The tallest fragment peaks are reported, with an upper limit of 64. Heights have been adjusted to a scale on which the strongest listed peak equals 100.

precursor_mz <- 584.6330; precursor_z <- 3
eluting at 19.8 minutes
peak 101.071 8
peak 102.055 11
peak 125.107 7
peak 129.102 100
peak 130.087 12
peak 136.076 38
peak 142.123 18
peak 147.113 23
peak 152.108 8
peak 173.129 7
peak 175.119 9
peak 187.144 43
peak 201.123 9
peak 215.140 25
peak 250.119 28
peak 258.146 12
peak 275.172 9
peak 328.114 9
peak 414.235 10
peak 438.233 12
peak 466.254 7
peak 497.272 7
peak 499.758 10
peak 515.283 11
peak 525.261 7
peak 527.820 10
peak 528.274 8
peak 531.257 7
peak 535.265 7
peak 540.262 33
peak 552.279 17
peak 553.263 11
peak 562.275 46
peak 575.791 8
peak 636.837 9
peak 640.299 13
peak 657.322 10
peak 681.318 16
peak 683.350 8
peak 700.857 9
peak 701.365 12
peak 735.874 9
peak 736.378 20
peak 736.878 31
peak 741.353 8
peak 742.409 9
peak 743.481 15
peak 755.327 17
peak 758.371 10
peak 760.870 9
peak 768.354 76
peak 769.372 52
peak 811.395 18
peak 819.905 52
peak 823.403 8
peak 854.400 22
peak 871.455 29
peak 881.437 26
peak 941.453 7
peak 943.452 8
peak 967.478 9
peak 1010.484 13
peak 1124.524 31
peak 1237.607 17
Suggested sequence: LTGDKLNELSENYQK (high)
Mods: none
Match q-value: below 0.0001
Species: Methanococcus maripaludis
Measured neutral mass: 1750.877 Da
Order taken from the database: G3-D4
Labelled peaks: 101.071 imm. Q, 102.055 imm. E, 129.102 y1-H2O, 130.087 y1-NH3, 136.076 imm. Y, 147.113 y1, 173.129 internal-LS-CO, 187.144 a2, 201.123 internal-LS, 215.140 b2, 258.146 b5++, 275.172 y2, 414.235 internal-GDKL, 438.233 y3, 497.272 b5-H2O, 515.283 b5, 552.279 y4, 681.318 y5, 683.350 y11++, 742.409 b7, 760.870 y13-NH3++, 768.354 y6, 769.372 y13++, 811.395 y14-NH3++, 819.905 y14++, 871.455 b8, 881.437 y7, 1010.484 y8, 1124.524 y9, 1237.607 y10

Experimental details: Species in the dataset: Nitratidesulfovibrio vulgaris str. Hildenborough and Methanococcus maripaludis S2. Experimental condition: treatment: monoculture; material: whole cells; medium: CCMA medium, anaerobic, 37 °C; time: stationary phase. Protease for the digest: trypsin. Mass spectrometer Orbitrap Exploris 480, fragmentation HCD.